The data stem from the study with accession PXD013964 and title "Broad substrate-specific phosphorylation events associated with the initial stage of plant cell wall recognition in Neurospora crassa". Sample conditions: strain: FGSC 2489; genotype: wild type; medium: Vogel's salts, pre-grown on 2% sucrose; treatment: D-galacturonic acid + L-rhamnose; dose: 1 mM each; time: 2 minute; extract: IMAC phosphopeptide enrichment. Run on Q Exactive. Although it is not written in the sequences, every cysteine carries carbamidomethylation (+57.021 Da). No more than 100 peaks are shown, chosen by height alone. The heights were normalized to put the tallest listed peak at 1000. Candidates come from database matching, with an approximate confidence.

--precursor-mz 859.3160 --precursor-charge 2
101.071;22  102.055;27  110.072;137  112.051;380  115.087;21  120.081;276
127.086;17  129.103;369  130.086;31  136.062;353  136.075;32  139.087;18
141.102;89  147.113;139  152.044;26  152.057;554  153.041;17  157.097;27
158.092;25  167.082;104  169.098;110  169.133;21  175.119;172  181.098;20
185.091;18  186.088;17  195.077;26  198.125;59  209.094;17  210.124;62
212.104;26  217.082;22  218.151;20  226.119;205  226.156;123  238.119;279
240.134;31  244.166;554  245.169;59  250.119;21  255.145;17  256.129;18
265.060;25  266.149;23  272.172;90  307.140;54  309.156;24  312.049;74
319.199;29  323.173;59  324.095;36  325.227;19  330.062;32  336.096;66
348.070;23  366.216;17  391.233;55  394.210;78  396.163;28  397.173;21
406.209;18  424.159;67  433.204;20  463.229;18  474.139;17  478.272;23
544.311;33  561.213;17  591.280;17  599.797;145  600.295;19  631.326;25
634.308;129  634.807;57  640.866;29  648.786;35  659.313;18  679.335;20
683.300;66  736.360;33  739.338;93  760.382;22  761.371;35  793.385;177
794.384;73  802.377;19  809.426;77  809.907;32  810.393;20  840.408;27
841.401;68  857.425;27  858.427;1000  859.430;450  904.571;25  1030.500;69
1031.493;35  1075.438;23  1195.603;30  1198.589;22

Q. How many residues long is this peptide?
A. Residue count: 16.

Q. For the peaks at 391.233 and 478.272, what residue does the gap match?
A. The gap amounts to 87.039; the matching residue is serine (S) at residue mass 87.032.

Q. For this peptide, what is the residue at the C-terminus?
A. Lysine [K].

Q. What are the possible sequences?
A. GVS[Phospho]PAS[Phospho]S[Phospho]VGGSNSFPK
Probability correct: 99%

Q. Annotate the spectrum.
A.
  147.113 y1
  244.166 y2
  391.233 y3
  478.272 y4
  679.335 y6
  736.360 y7
  793.385 y8
  157.097 b2
  324.095 b3
  130.086 y1-NH3
  226.156 y2-H2O
  648.786 y13-H3PO4++
  139.087 b2-H2O
  226.119 b3-H3PO4
  323.173 b4-H3PO4
  394.210 b5-H3PO4
  561.213 b6-H3PO4
  129.103 a2
  336.096 S[Phospho]PA internal
  120.081 immonium F
  245.169 y2 iso1
  794.384 y8 iso1

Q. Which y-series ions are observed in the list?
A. y1, y2, y3, y4, y6, y7 and y8.